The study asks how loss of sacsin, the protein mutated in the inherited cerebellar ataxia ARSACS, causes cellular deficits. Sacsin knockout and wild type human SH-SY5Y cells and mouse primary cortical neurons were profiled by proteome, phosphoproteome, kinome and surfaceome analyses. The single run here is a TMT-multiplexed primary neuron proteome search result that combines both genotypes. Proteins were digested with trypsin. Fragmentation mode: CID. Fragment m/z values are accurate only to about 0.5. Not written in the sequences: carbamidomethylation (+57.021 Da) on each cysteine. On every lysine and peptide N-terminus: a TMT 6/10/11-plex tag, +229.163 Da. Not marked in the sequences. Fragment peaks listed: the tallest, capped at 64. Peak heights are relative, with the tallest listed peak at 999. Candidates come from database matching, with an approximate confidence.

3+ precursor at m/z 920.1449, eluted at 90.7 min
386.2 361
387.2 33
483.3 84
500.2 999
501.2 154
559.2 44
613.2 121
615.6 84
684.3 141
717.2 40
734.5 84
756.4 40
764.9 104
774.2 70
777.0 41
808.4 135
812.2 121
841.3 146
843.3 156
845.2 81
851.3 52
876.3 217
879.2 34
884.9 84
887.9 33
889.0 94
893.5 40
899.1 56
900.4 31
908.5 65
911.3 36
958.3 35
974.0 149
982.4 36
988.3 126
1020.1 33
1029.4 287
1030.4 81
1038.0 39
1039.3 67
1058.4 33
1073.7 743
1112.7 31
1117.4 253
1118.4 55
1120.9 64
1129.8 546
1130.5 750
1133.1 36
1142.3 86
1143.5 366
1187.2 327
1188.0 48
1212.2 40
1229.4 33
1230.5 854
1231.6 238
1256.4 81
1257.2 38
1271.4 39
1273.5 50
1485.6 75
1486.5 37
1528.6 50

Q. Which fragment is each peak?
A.
| m/z | ion |
|---|---|
| 386.2 | y3+ |
| 387.2 | y3+ isotope |
| 500.2 | y4+ |
| 501.2 | y4+ isotope |
| 613.2 | y5+ |
| 684.3 | y6+ |
| 734.5 | b12-H2O++ |
| 764.9 | y15++ |
| 774.2 | b5+ |
| 812.2 | y7+ |
| 851.3 | b14-H2O++ |
| 889.0 | b15++ |
| 974.0 | b17++ |
| 982.4 | y9+ |
| 988.3 | b7+ |
| 1029.4 | b18-H2O++ or b18-NH3++ |
| 1038.0 | b18++ |
| 1039.3 | y10+ |
| 1073.7 | b19++ |
| 1117.4 | b8+ |
| 1118.4 | b8+ isotope |
| 1120.9 | b20-H2O++ |
| 1130.5 | b20++ |
| 1187.2 | b21++ |
| 1230.5 | b9+ |
| 1231.6 | b9+ isotope |
| 1273.5 | y12+ |
| 1485.6 | b12+ |
| 1486.5 | b12+ isotope |
| 1528.6 | y15+ |

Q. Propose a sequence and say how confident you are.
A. SISQEDVELPSASFGGLQALNPNR
Estimated probability: 99%
Also possible: none in contention